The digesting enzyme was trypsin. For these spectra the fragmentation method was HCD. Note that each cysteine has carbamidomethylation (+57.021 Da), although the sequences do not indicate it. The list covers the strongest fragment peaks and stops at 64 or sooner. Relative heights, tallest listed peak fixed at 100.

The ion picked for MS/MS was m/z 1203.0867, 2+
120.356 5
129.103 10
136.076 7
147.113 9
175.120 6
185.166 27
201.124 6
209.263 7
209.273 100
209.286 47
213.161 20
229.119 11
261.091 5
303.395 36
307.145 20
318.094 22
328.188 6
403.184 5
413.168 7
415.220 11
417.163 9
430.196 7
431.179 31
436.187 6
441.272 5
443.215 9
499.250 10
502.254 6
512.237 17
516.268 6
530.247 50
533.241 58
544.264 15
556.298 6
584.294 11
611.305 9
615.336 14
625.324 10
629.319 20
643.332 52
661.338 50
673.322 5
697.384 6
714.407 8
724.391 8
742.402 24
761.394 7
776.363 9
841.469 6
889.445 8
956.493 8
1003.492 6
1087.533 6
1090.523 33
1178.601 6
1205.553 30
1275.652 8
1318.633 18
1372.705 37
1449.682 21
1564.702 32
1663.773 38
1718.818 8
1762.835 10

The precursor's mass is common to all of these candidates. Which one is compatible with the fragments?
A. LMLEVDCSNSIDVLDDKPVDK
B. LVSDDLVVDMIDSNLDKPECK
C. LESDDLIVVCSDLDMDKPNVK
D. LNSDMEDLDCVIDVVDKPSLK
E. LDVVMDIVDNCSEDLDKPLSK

B
b and y ion matches: 1 for A, 23 for B, 1 for C, 2 for D and 4 for E.

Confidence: 99%
Assignments: 147.113 is y1; 307.145 is y2; 436.187 is y3; 533.241 is y4; 661.338 is y5; 776.363 is y6; 889.445 is y7; 1003.492 is y8; 1090.523 is y9; 1205.553 is y10; 1318.633 is y11; 1449.682 is y12; 1564.702 is y13; 1663.773 is y14; 1762.835 is y15; 213.161 is b2; 415.220 is b4; 530.247 is b5; 643.332 is b6; 742.402 is b7; 841.469 is b8; 956.493 is b9; 1087.533 is b10; 129.103 is y1-H2O; 512.237 is b5-H2O; 625.324 is b6-H2O; 724.391 is b7-H2O; 185.166 is a2; 502.254 is a5; 615.336 is a6; 714.407 is a7; 201.124 is int(DL-CO); 229.119 is int(DL); 318.094 is int(SDD); 328.188 is int(DLV); 417.163 is int(VSDD); 430.196 is int(IDSN); 431.179 is int(SDDL); 443.215 is int(DDLV)